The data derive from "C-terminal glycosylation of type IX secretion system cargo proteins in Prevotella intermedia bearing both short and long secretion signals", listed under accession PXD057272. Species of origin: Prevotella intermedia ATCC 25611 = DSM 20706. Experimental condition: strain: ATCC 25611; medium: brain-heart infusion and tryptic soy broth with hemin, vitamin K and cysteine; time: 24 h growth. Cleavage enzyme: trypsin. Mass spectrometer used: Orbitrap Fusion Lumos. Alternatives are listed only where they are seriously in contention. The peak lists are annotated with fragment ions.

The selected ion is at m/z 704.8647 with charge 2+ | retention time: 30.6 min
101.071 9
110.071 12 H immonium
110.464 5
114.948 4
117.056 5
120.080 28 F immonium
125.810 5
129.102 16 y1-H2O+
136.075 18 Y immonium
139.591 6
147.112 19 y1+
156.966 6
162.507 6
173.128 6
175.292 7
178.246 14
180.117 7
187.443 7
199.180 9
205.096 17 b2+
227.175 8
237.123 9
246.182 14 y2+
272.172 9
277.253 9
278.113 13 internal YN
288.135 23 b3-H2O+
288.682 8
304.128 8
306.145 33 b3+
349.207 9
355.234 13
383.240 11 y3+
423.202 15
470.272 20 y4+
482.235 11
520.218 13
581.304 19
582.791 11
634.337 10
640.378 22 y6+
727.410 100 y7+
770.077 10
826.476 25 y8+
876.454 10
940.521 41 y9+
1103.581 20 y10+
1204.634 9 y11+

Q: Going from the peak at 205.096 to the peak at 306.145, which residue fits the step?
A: Gap: 101.049 | Match: threonine (T) | Residue mass: 101.048

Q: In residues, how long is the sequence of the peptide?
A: Length: 13 residues.

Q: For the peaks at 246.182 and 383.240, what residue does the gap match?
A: A difference of 137.058 is observed; it matches histidine (H), residue mass 137.059.

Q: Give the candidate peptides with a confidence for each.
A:
#1 FGTYNVSGLSHVK | very high

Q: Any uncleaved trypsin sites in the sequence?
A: None.